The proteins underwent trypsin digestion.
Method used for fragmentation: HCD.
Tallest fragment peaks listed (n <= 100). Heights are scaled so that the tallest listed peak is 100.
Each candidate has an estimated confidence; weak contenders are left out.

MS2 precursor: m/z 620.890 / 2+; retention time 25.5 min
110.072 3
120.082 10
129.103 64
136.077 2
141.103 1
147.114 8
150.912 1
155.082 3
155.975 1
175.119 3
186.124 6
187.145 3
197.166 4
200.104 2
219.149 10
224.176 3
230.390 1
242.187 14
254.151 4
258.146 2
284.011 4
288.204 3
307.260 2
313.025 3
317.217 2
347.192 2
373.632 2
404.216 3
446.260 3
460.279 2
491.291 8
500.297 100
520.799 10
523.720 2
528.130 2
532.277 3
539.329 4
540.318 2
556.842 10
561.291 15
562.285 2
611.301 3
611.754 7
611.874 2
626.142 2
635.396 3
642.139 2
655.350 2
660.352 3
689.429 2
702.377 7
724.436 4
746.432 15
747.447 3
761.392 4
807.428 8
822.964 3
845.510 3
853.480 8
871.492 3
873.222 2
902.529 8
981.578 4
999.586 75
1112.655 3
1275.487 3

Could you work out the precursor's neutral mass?
1239.765 Da, i.e. (m/z − 1.00728) × 2.

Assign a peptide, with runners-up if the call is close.
KLPGVGTKIAEK
Probability correct: 90%

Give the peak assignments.
  147.114 y1+
  347.192 y3+
  460.279 y4+
  689.429 y6+
  746.432 y7+
  845.510 y8+
  902.529 y9+
  999.586 y10+
  500.297 y10++
  1112.655 y11+
  556.842 y11++
  242.187 b2+
  129.103 y1-H2O+
  258.146 y2-H2O+
  981.578 y10-H2O+
  491.291 y10-H2O++
  224.176 b2-H2O+
  635.396 b7-H2O+
  539.329 b11-NH3++
  611.874 parent-H2O++
  155.082 internal PG
  254.151 internal PGV
  540.318 internal PGVGTK

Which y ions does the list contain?
y1, y3, y4, y6, y7, y8, y9, y10 and y11.

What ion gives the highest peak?
The peak at m/z 500.297 belongs to y10++, i.e. the last 10 residues (PGVGTKIAEK), charge 2+.

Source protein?
DNA polymerase beta (POLB, P06746), residues 61 to 72.